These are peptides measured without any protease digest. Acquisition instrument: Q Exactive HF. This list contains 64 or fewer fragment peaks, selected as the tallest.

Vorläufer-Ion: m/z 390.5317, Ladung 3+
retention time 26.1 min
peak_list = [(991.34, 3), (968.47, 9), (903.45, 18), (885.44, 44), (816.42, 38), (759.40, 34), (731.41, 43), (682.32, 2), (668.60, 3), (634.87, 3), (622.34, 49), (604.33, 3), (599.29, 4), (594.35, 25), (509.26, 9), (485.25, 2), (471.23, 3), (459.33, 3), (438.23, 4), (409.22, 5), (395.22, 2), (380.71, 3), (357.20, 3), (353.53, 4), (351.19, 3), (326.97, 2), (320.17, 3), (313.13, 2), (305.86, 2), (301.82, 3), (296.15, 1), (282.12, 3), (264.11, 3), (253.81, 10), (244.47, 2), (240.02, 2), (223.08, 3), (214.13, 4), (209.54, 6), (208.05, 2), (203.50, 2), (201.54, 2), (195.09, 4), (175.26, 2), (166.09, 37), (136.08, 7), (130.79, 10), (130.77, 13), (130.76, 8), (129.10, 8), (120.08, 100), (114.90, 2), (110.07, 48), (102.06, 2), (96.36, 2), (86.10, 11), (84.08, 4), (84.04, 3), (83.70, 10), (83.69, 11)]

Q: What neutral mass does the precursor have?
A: 1168.573 Da. Working: subtract the proton mass 1.00728 from the m/z, then multiply by 3.

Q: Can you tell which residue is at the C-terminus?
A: F, phenylalanine.

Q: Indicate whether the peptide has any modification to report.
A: No, none to report.

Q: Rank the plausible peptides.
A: GRHTGIHGSTF (confidence 99%)

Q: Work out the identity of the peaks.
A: imm. F at 120.08, b6 at 622.34, imm. H at 110.07, b9-H2O at 885.44, a7 at 731.41, b8 at 816.42, y1 at 166.09, b7 at 759.40, a6 at 594.35, b9 at 903.45, imm. L/I at 86.10, b5 at 509.26, b2 at 214.13, internal HG at 195.09, b6-H2O at 604.33, b3 at 351.19, internal HGS at 282.12, internal HGS-H2O at 264.11, internal RHT at 395.22

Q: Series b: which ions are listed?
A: b2, b3, b5, b6, b7, b8 and b9.

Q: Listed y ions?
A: y1.